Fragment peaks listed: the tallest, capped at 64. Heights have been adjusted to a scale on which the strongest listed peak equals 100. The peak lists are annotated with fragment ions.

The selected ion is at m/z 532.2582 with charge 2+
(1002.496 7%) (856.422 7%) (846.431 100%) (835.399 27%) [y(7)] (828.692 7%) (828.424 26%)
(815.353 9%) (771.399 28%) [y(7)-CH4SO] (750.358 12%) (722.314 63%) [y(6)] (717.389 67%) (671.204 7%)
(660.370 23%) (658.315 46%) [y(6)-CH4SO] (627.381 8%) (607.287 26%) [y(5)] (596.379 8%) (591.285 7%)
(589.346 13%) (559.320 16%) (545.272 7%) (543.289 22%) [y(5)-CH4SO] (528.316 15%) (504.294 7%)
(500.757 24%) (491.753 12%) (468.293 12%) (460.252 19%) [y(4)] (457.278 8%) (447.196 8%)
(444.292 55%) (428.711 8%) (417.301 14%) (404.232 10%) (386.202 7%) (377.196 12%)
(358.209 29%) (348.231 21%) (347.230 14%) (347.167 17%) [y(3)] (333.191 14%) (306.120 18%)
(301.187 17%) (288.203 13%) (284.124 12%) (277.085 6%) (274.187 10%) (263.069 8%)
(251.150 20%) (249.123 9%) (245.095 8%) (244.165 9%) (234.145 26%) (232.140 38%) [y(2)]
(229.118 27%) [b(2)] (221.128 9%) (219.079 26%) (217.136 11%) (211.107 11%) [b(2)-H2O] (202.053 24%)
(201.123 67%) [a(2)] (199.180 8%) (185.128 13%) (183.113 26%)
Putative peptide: EVIDM(+15.99)LDGR, secure, 99%
PTMs: oxidation on M5; Molecular formula: C43H74N12O17S; Theoretical neutral mass: 1062.5016 Da; Error: +0.3 ppm; Intensity explained: 31%; Backbone bonds with an ion: 6 of 8; From protein: Formate-dependent phosphoribosylglycinamide formyltransferase (purT, Q8KDJ0); Organism: Chlorobaculum tepidum; Neutral mass: 1062.502 Da; Residues the ladder does not order: E1-V2, G8-R9

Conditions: Origin (species): Chlorobaculum tepidum TLS. The digest was prepared with trypsin. Precursors were fragmented using HCD.